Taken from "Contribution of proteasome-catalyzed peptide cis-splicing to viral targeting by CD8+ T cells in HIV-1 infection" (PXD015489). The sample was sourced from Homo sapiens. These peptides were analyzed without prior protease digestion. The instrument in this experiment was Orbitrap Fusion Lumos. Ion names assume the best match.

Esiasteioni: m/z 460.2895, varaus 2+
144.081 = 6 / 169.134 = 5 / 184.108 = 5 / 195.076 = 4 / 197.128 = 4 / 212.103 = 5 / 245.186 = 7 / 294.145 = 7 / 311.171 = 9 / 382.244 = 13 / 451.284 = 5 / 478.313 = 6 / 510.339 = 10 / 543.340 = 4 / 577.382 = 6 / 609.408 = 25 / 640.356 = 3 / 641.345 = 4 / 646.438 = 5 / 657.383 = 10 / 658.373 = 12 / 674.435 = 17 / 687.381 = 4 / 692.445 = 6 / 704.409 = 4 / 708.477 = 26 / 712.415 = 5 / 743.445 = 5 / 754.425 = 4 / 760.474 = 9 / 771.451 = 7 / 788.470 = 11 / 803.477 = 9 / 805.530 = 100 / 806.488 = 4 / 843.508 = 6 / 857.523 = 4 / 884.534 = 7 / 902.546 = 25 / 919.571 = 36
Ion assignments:
- 245.19: y2 +LL
- 382.24: y3 +H
- 510.34: y4 +K
- 609.41: y5 +V
- 708.48: y6 +V
- 805.53: y7 +P
- 212.10: b2 +NP
- 311.17: b3 +V
- 788.47: b7
- 195.08: b2-NH3
- 294.15: b3-NH3
- 657.38: b6-H2O
- 658.37: b6-NH3
- 771.45: b7-NH3
- 184.11: a2
- 451.28: prec-H2O++
- 919.57: prec
- 169.13: internal PV-CO
- 197.13: internal PV
- 478.31: internal VKHL
- 674.44: internal PVVKHL
Hits:
1. NPVVKHLL, confident, 99%
PTMs: none
Chemical formula: C43H74N12O10
Calculated monoisotopic mass: 918.5651 Da
Backbone bonds with an ion: 7 of 7
Protein's organism: Homo sapiens
Observed mass: 918.564 Da